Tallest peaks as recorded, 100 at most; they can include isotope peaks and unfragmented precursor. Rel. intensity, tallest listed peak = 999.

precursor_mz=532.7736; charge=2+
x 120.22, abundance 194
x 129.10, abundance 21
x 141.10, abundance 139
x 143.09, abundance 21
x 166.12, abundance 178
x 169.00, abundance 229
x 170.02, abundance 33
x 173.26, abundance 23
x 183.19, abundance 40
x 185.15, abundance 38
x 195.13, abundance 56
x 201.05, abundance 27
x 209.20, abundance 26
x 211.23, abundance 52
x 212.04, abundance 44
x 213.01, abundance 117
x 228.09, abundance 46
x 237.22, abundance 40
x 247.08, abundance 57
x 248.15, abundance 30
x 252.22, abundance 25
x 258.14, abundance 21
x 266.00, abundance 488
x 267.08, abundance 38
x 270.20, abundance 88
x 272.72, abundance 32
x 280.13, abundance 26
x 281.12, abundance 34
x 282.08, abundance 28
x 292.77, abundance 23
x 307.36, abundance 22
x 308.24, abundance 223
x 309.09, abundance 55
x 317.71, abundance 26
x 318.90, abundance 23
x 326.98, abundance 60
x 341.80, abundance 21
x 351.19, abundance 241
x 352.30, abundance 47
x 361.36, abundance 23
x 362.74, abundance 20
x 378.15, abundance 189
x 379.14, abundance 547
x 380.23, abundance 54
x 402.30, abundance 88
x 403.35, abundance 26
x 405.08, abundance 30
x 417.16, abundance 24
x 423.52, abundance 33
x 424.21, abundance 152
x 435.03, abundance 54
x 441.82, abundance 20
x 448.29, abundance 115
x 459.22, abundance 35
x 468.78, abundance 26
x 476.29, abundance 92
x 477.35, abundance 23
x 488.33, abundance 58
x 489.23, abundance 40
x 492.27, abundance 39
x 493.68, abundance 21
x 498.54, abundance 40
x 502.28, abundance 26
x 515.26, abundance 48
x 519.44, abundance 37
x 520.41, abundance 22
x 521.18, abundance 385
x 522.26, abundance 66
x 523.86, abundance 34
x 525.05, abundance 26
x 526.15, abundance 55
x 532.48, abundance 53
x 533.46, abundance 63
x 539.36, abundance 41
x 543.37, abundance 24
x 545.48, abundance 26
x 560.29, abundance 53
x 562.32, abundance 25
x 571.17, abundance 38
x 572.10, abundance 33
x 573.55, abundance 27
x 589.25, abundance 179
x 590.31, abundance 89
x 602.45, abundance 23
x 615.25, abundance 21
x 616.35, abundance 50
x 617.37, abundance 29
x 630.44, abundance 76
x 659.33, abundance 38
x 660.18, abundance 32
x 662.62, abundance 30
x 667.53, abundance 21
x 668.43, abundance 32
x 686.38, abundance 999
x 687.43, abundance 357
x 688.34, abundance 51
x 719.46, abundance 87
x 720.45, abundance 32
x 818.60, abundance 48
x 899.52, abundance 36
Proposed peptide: APPLPPGGPDF (confidence 99%)
Error: -1.1 ppm | Protein match: Chaperonin GroEL (groL, A0AAX3WAC8) | Organism: Methylorubrum extorquens | Observed mass: 1063.533 Da
Peak assignments: 166.12 [y_1], 281.12 [y_2], 378.15 [y_3], 492.27 [y_5], 589.25 [y_6], 686.38 [y_7], 169.00 [b_2], 266.00 [b_3], 379.14 [b_4], 476.29 [b_5], 630.44 [b_7], 899.52 [b_10], 141.10 [a_2], 351.19 [a_4], 448.29 [a_5], 120.22 [imm(F)], 380.23 [b_4 iso1], 477.35 [b_5 iso1], 590.31 [y_6 iso1]

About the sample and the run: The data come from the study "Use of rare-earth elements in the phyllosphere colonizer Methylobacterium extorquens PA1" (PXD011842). The origin of the sample is Methylorubrum extorquens PA1. Recorded for this sample: strain: PA1; material: bacterial cells; setting: in planta (Arabidopsis thaliana phyllosphere). The protease here was trypsin. Spectra from Orbitrap Fusion, fragmentation method HCD. The fragment scans are low resolution (about ±0.5 m/z).